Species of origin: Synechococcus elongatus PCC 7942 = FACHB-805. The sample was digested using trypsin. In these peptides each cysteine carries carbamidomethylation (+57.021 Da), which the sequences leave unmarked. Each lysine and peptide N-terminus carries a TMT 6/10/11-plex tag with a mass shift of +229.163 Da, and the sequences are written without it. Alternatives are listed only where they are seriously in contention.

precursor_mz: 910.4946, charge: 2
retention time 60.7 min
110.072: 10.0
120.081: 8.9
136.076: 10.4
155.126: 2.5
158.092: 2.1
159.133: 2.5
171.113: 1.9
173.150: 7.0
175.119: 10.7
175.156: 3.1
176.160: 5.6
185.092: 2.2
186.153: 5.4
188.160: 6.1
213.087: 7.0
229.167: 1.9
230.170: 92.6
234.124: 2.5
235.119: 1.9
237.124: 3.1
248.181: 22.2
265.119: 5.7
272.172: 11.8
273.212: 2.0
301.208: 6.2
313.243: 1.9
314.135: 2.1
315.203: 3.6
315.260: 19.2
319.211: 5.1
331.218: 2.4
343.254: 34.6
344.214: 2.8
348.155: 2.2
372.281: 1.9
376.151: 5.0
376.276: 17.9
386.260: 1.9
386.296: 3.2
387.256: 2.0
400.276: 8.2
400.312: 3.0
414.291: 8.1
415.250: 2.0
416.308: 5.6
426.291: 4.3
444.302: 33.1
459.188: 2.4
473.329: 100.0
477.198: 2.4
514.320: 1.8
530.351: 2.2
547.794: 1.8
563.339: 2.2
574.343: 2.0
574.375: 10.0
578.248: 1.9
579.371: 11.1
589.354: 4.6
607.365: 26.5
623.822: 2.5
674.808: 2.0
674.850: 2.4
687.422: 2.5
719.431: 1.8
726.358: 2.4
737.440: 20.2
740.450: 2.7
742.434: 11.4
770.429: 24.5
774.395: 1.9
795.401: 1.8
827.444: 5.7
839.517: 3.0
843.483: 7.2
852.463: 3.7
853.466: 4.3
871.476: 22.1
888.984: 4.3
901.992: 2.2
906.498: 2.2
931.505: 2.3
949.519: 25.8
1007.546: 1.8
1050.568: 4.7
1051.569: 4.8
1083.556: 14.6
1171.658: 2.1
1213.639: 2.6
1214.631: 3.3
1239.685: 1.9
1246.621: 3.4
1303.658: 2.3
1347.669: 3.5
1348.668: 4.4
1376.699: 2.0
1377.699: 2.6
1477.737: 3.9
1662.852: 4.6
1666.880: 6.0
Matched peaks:
376.276,y(1)
473.329,y(2)
574.375,y(3)
737.440,y(4)
852.463,y(5)
949.519,y(6)
1050.568,y(7)
1213.639,y(8)
1376.699,y(9)
1477.737,y(10)
343.254,b(1)
444.302,b(2)
607.365,b(3)
770.429,b(4)
871.476,b(5)
1083.556,b(7)
1246.621,b(8)
1347.669,b(9)
719.431,y(4)-H2O
931.505,y(6)-H2O
426.291,b(2)-H2O
589.354,b(3)-H2O
853.466,b(5)-H2O
315.260,a(1)
416.308,a(2)
579.371,a(3)
742.434,a(4)
843.483,a(5)
901.992,parent-NH3(2+)
185.092,internal-PD-CO
213.087,internal-PD
237.124,internal-TY-CO
265.119,internal-TY
314.135,internal-TPD
376.151,internal-PDY
477.198,internal-YTPD
136.076,imm(Y)
230.170,intact tag
1051.569,y(7) M+1
1348.668,b(9) M+1
1377.699,y(9) M+1
Best match: LTYYTPDYTPK 99%
PTMs: only the fixed ones
Calculated mass: 1818.9809 Da
Mass error: -3.5 ppm
Share of listed intensity explained: 71%
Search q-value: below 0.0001
Neutral mass: 1818.975 Da